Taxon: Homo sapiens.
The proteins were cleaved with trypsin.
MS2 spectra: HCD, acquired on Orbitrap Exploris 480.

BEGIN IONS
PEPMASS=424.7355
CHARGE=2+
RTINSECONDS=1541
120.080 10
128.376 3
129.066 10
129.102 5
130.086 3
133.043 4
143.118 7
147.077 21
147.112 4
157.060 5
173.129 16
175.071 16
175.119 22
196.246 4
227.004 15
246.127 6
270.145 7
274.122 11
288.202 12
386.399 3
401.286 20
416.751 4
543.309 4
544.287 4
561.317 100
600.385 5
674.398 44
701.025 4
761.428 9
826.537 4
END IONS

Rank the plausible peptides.
  SSIC[Carbamidomethyl]LLR (0.99)

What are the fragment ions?
133.04 imm C(cam), 147.08 a_2, 157.06 b_2-H2O, 175.07 b_2, 175.12 y_1, 246.13 IC[Carbamidomethyl]-CO internal, 270.15 b_3-H2O, 274.12 IC[Carbamidomethyl] internal, 288.20 y_2, 401.29 y_3, 543.31 y_4-H2O, 544.29 y_4-NH3, 561.32 y_4, 674.40 y_5, 761.43 y_6

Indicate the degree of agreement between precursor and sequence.
The m/z should be 424.7366 in theory, so the error is -2.5 ppm.

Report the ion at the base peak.
The ion observed at m/z 561.317 is y_4. It represents the last 4 residues (CLLR), charge 1+.